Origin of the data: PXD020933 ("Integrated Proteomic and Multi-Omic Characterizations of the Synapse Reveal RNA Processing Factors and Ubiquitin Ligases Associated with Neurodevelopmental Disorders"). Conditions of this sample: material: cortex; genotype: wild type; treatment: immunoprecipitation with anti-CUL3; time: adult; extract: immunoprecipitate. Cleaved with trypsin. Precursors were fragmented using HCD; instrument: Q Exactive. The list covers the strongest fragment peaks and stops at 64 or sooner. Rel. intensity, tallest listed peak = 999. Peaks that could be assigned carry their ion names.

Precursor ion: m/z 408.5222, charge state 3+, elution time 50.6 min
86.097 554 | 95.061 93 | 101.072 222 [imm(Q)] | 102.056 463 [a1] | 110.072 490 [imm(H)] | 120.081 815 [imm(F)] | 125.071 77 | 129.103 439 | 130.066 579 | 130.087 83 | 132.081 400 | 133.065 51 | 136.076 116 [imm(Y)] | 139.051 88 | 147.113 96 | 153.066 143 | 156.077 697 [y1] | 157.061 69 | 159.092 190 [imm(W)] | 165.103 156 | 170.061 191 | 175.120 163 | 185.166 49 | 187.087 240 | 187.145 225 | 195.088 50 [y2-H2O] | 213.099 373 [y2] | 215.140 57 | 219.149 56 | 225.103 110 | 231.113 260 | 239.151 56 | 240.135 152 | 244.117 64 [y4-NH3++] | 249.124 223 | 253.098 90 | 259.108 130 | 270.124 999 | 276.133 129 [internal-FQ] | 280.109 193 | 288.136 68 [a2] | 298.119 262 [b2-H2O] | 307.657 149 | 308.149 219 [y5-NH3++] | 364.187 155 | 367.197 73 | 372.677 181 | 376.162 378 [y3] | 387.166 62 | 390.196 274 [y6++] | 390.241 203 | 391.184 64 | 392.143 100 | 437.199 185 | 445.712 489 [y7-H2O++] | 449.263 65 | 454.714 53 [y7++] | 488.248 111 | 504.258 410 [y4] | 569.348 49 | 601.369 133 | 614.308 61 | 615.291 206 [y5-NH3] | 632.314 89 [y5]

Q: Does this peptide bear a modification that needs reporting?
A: No, there is none to report.

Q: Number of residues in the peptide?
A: Number of residues: 9.

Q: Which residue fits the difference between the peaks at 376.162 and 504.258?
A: gap=128.096; residue=lysine (K); residue mass=128.095

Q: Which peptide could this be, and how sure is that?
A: EWEFQKYGH
Estimated confidence: high
Not ruled out: none

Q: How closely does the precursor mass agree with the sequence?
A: theoretical_mz=408.5209; error=+3.3 ppm.

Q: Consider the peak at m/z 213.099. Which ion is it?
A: m/z 213.099 is labelled y2, which refers to the last 2 residues (GH), charge 1+.

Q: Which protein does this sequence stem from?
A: E3 ubiquitin-protein ligase RBX1 (RBX1, P62877, Homo sapiens), residues 100 to 108 (other genes whose proteins hold it: 1).